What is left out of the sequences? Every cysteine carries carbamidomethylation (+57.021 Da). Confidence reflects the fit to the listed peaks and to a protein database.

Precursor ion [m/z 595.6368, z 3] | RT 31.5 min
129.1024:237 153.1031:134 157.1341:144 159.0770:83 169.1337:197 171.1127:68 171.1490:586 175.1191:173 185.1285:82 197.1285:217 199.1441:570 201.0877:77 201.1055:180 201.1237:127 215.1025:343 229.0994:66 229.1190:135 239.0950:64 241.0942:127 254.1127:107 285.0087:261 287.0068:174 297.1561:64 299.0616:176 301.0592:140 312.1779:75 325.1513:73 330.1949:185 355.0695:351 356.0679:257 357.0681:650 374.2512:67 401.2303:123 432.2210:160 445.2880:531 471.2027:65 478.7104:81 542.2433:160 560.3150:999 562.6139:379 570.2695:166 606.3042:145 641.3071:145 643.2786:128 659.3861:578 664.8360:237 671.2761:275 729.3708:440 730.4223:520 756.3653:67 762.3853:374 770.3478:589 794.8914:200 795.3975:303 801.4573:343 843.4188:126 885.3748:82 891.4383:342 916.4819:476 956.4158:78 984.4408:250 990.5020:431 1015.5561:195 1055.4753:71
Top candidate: VPMGGQAEVDAAVDAARK
Confidence: very strong
Mods: none | Theoretical neutral mass: 1783.8887 Da | Precursor mass error: -0.1 ppm | Matched intensity: 55% | Bond coverage: 13 of 17 | Source protein: Alpha-ketoglutaric semialdehyde dehydrogenase xylA (xylA, A0A0H3C801) | Measured neutral mass: 1783.889 Da
Matched peaks: 374.25 [y(3)]; 445.29 [y(4)]; 560.32 [y(5)]; 659.39 [y(6)]; 330.19 [y(6)^2+]; 730.42 [y(7)]; 801.46 [y(8)]; 401.23 [y(8)^2+]; 916.48 [y(9)]; 1015.56 [y(10)]; 729.37 [y(15)^2+]; 794.89 [y(16)^2+]; 843.42 [y(17)^2+]; 562.61 [y(17)^3+]; 197.13 [b(2)]; 570.27 [b(6)]; 641.31 [b(7)]; 770.35 [b(8)]; 984.44 [b(10)]; 1055.48 [b(11)]; 129.10 [y(1)-H2O]; 169.13 [a(2)]; 171.11 [internal AV]; 201.09 [internal AE]; 201.11 [internal PM-CO]; 201.12 [internal EV-CO]; 215.10 [internal VD]; 229.10 [internal PM]; 229.12 [internal EV]; 471.20 [internal PMGGQ]; 795.40 [y(16)^2+ M+1]

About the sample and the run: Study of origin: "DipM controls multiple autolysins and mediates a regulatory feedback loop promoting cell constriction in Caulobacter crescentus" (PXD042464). Sample source (organism): Caulobacter vibrioides. Recorded for this sample: strain: NA1000 derivative; material: cells; extract: anti-FLAG co-immunoprecipitation after formaldehyde crosslinking. Protease for the digest: trypsin. Instrument: Q Exactive Plus, HCD.